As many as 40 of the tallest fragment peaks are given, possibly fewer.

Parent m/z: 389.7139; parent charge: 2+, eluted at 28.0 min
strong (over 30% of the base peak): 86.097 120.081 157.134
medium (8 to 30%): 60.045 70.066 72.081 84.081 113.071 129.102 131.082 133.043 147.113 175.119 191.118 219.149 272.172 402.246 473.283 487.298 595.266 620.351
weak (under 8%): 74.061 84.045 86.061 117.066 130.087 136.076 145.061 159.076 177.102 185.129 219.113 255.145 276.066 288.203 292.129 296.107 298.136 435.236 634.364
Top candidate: SGFVNVR (prob. 35%)
Measured neutral mass: 777.413 Da
Fragment annotation:
m/z 60.045: a(1)
m/z 72.081: imm(V)
m/z 117.066: a(2)
m/z 120.081: imm(F)
m/z 145.061: b(2)
m/z 175.119: y(1)
m/z 292.129: b(3)
m/z 487.298: y(4)
m/z 634.364: y(5)

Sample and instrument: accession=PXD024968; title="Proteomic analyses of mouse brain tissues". Sample species: Mus musculus. Tissue proteins run briefly into an SDS-PAGE gel, single band excised, trypsin digested; label-free shotgun LC-MS/MS on a Q Exactive HF; Mascot search against mouse SwissProt. Digestion was done with trypsin. The spectra come from Q Exactive HF, and fragmentation was by HCD.